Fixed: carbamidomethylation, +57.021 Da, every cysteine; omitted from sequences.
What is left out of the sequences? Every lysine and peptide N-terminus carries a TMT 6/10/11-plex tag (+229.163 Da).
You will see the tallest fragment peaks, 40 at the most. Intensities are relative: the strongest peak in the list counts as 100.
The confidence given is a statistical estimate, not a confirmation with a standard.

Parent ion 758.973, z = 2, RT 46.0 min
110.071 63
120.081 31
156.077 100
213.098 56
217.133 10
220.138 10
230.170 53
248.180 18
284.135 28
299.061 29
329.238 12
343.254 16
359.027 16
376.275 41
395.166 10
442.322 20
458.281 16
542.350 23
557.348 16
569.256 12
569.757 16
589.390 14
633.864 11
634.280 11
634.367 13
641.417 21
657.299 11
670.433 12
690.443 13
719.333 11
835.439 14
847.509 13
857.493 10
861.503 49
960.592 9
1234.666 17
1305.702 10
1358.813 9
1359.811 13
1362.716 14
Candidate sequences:
#1 VEVISAALEK, strong
Mods: only the fixed ones
Chemical formula: C63[13C]8H123N13[15N]2O20
Calculated monoisotopic mass: 1515.9278 Da
Explained intensity: 20%
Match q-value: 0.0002
Fragment matches: 376.275 (y1), 847.509 (y6), 960.592 (y7), 329.238 (b1), 458.281 (b2), 557.348 (b3), 670.433 (b4), 230.170 (intact tag)

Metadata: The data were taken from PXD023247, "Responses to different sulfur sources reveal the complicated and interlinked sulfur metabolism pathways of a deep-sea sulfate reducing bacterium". This one is from Oceanidesulfovibrio marinus. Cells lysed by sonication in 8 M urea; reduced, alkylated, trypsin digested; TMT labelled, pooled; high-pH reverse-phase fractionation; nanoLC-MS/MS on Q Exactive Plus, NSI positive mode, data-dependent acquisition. Experimental condition: run type: fraction series; strain: CS1; material: cells. The proteins underwent trypsin digestion. Which instrument and fragmentation? Q Exactive Plus and HCD.